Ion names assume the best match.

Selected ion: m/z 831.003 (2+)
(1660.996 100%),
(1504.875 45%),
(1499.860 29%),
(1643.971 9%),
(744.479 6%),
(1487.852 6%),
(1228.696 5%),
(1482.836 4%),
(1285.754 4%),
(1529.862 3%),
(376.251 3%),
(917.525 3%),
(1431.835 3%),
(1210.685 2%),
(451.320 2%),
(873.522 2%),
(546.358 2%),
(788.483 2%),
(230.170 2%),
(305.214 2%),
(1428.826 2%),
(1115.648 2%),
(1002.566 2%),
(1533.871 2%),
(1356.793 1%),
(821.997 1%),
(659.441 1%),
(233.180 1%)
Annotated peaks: 451.320 = y1, 744.479 = y3, 873.522 = y4, 1002.566 = y5, 1115.648 = y6, 1285.754 = y8, 376.251 = b1, 546.358 = b3, 659.441 = b4, 788.483 = b5, 917.525 = b6, 1210.685 = b8, 821.997 = parent-H2O²⁺, 1660.996 = parent, 305.214 = whole tag
Possible identities:
  (tmtpro)-AGLLEEHRK(tmtpro): probable
Modified residues: a TMTpro tag on the N-terminus and a TMTpro tag on K9
Molecular formula: C61[13C]14H127N17[15N]4O20
Cleavages seen: 6 of 8
Protein match: Multifunctional fusion protein (ALDH4A1, A0A9F3QT64)
Position in protein: 404-412
Species: Python bivittatus

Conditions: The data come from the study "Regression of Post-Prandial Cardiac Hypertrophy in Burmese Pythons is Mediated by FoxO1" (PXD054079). The sample is from Python bivittatus. Recorded for this sample: material: heart ventricle tissue; mixed: pooled feeding timepoints (TMT multiplex). The proteins had been digested by trypsin. The spectra were recorded on Q Exactive HF-X. Charge deconvolution was applied to those fragments whose charge was readable.